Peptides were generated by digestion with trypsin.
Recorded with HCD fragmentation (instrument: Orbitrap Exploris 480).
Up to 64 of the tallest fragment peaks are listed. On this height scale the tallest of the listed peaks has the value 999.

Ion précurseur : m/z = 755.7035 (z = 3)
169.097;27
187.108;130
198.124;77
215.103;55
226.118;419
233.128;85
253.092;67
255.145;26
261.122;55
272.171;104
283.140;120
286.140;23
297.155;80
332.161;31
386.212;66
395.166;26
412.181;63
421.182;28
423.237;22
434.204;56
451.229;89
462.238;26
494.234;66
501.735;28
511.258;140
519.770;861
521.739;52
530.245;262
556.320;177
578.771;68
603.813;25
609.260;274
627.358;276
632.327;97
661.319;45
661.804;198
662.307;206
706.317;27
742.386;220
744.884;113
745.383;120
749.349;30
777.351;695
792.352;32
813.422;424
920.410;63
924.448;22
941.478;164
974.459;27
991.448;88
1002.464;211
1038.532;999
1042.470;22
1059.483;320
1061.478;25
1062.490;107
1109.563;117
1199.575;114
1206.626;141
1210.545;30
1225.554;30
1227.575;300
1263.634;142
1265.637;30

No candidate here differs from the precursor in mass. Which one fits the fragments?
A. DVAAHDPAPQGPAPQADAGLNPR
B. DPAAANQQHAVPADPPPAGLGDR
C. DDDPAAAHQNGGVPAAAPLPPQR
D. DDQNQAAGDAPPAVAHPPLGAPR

Option A. Matching the b and y ions to the spectrum gives 27 for A, 0 for B, 0 for C and 1 for D.

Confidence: 0.99
Peak annotations: 169.097 (internal PA), 187.108 (a2), 198.124 (internal PQ-CO), 215.103 (b2), 226.118 (internal PQ), 253.092 (internal HD), 255.145 (y2-NH3), 272.171 (y2), 283.140 (internal PQG), 286.140 (b3), 297.155 (internal APQ), 386.212 (y3), 395.166 (internal AAHD), 412.181 (internal PQAD), 421.182 (internal AHDP), 451.229 (internal PAPQG), 462.238 (y9-H2O 2+), 494.234 (b5), 501.735 (b10 2+), 511.258 (y10-NH3 2+), 519.770 (y10 2+), 521.739 (b11-NH3 2+), 530.245 (b11 2+), 556.320 (y5), 578.771 (b12 2+), 603.813 (y12 2+), 609.260 (b6), 627.358 (y6), 632.327 (y13 2+), 706.317 (b7), 742.386 (y7), 744.884 (y15 2+), 745.383 (y15 2+ iso1), 777.351 (b8), 813.422 (y8), 924.448 (y9-NH3), 941.478 (y9), 1002.464 (b10), 1038.532 (y10), 1059.483 (b11), 1109.563 (y11), 1199.575 (a13), 1206.626 (y12), 1210.545 (b13-NH3), 1227.575 (b13), 1263.634 (y13)
Likely also present: STPYAAQMAAEDAGK (2+, m/z 755.84): 661.319 (y7), 792.352 (y8), 920.410 (y9), 991.448 (y10), 1062.490 (y11), 1225.554 (y12)